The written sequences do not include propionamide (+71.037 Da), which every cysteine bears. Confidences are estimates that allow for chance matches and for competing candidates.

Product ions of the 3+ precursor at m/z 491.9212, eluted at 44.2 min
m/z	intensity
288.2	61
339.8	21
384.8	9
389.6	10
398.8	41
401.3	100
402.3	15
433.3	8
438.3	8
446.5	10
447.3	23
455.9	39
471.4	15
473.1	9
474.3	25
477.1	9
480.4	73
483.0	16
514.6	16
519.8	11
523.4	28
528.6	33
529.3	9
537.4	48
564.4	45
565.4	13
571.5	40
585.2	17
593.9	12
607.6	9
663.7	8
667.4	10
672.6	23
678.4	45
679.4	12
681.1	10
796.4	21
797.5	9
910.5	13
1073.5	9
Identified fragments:
y2: 288.2
y3: 401.3
y4: 564.4
y5: 678.4
y5^2+: 339.8
y10^2+: 681.1
b5: 667.4
b6: 796.4
b6^2+: 398.8
b7: 910.5
b7^2+: 455.9
b8: 1073.5
b8^2+: 537.4
b9^2+: 593.9
y3 13C: 402.3
y4 13C: 565.4
y5 13C: 679.4
b6 13C: 797.5
Match: IEHWTENYILR (almost certain, 99%)
Modified residues: none
Chemical formula: C68H100N18O19
Monoisotopic mass: 1472.7412 Da
Backbone bonds with an ion: 6 of 10
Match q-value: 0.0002
Precursor neutral mass: 1472.742 Da

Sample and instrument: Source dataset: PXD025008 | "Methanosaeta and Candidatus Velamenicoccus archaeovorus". Sample conditions: run type: fraction series; organism: Methanosaeta and Candidatus Velamenicoccus archaeovorus (enrichment culture); material: cells; medium: methanogenic medium with limonene as carbon source; extract: 10 000 S pellet (10kS cells); fraction: gel slice 02. Digest: trypsin. Spectra were acquired by CID fragmentation; the instrument was LTQ Orbitrap Velos. Expect fragment mass errors of up to 0.5 m/z.